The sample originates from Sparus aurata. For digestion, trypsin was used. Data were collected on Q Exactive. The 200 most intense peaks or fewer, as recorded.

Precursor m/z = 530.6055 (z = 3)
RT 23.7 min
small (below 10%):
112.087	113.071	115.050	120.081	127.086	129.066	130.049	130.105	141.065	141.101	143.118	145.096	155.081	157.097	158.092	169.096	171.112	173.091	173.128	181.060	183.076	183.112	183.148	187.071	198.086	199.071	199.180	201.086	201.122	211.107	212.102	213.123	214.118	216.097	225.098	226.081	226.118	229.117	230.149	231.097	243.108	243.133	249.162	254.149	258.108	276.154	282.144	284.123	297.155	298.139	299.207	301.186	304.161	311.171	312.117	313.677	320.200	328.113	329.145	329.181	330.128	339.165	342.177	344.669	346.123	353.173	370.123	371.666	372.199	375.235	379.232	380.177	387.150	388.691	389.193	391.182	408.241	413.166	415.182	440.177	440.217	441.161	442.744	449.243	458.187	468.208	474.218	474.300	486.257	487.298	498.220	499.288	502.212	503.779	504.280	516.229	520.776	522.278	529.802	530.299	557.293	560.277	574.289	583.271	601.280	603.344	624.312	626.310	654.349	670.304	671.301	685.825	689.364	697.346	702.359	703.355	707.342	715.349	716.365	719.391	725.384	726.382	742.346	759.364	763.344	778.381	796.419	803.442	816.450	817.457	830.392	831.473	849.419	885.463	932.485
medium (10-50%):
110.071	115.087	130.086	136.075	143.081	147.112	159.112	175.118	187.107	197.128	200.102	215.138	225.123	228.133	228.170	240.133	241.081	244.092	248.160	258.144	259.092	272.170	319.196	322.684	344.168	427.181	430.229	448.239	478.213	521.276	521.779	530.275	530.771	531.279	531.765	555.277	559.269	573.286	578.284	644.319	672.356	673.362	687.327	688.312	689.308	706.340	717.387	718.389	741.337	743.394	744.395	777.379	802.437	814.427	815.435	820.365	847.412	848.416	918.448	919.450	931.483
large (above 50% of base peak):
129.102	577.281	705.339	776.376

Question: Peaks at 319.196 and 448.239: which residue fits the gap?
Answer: Here the gap is 129.043, a match for glutamate (E) with its residue mass of 129.043.

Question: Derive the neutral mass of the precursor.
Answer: M = (m/z − 1.00728) × 3 = 1588.795 Da.

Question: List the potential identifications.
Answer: VKEESVAAAQEEATK [99%]

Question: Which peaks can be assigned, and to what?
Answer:
m/z 129.102: y1-H2O
m/z 577.281: y5
m/z 776.376: y7
m/z 705.339: y6
m/z 688.312: y6-NH3
m/z 147.112: y1
m/z 847.412: y8
m/z 143.081: internal AA
m/z 573.286: b5
m/z 319.196: y3
m/z 777.379: y7 isotope
m/z 743.394: b7
m/z 672.356: b6
m/z 115.087: internal AA-CO
m/z 448.239: y4
m/z 814.427: b8
m/z 248.160: y2
m/z 130.086: y1-NH3
m/z 706.340: y6 isotope
m/z 200.102: internal AQ
m/z 918.448: y9
m/z 578.284: y5 isotope
m/z 187.107: internal SV
m/z 848.416: y8 isotope
m/z 241.081: internal EE-H2O
m/z 258.144: internal KE
m/z 744.395: b7 isotope
m/z 687.327: y6-H2O
m/z 559.269: y5-H2O
m/z 344.168: y6-H2O^2
m/z 555.277: b5-H2O
m/z 159.112: internal SV-CO
m/z 430.229: y4-H2O
m/z 673.362: b6 isotope
m/z 240.133: internal KE-H2O
m/z 228.170: b2
m/z 259.092: internal EE
m/z 815.435: b8 isotope
m/z 919.450: y9 isotope
m/z 725.384: b7-H2O
m/z 574.289: b5 isotope
m/z 230.149: y2-H2O
m/z 171.112: internal VA
m/z 654.349: b6-H2O
m/z 353.173: y6^2
m/z 173.091: internal AT
m/z 130.105: y1-H2O isotope
m/z 183.076: internal EA-H2O
m/z 328.113: internal EES-H2O
m/z 449.243: y4 isotope
m/z 258.108: internal QE
m/z 388.691: y7^2
m/z 380.177: y7-NH3^2
m/z 849.419: y8 2nd isotope
m/z 778.381: y7 2nd isotope
m/z 155.081: internal AT-H2O
m/z 143.118: internal VA-CO
m/z 707.342: y6 2nd isotope
m/z 387.150: internal QEE
m/z 458.187: internal AQEE
m/z 796.419: b8-H2O
m/z 312.117: internal EEA-H2O
m/z 169.096: internal SV-H2O
m/z 885.463: b9
m/z 201.086: internal EA
m/z 389.193: y7^2 isotope
m/z 344.669: y6-H2O^2 isotope
m/z 560.277: y5-H2O isotope
m/z 329.181: internal SVAA
m/z 330.128: internal EEA
m/z 214.118: internal AAA
m/z 320.200: y3 isotope
m/z 726.382: b7-H2O isotope
m/z 342.177: internal AAAQ
m/z 249.162: y2 isotope
m/z 301.186: y3-H2O
m/z 329.145: internal AQE
m/z 486.257: b4
m/z 346.123: internal EES
m/z 145.096: internal AT-CO
m/z 830.392: y8-NH3
m/z 231.097: internal EE-CO
m/z 372.199: b7^2
m/z 474.218: internal KEES

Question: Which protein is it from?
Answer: Niban apoptosis regulator 2b (NIBAN2, A0A671VZA9), residues 988 to 1002.

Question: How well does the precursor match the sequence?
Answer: Calculated m/z: 530.6054; error: +0.2 ppm.

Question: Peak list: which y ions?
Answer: y1, y2, y3, y4, y5, y6, y7, y8 and y9.